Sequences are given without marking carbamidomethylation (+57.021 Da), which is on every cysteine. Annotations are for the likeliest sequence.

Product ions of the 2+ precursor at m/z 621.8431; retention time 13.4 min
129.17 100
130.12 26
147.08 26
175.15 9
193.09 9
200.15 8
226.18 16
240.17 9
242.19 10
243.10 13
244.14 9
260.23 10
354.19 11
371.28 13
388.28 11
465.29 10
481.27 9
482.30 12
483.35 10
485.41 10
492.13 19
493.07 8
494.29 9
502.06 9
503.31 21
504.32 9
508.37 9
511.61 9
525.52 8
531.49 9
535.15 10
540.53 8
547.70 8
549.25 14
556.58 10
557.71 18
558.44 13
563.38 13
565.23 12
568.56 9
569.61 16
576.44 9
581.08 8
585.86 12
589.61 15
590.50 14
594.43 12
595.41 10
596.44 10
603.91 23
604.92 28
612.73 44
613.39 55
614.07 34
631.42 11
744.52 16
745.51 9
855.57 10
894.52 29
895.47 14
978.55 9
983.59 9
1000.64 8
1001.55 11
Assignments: 147.08 [y_1] | 260.23 [y_2] | 388.28 [y_3] | 503.31 [y_4] | 631.42 [y_5] | 744.52 [y_6] | 1000.64 [y_8] | 243.10 [b_2] | 371.28 [b_3] | 129.17 [y_1-H2O] | 242.19 [y_2-H2O] | 226.18 [b_2-NH3] | 354.19 [b_3-NH3] | 481.27 [b_4-H2O] | 482.30 [b_4-NH3] | 594.43 [b_5-H2O] | 855.57 [b_7 or y_7-NH3] | 983.59 [b_8 or y_8-NH3] | 612.73 [prec-H2O^2] | 504.32 [y_4 iso1] | 745.51 [y_6 iso1]
Suggested sequence: QNQQLKDQLK
Probability: 0.99
Molecular formula: C52H91N17O18 | Intensity explained: 39% | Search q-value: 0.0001 | Source protein: Uncharacterized protein (A0A913WWE5) | Protein positions: 960-969 | Species: Exaiptasia diaphana | Order not shown by the fragments: Q1-N2

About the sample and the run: Organism of origin: Exaiptasia diaphana. The sample: material: host tissue fraction (symbionts removed). Digestion was done with trypsin. Note that the data were acquired on Orbitrap Fusion Lumos with HCD fragmentation. Fragment m/z values are accurate only to about 0.5.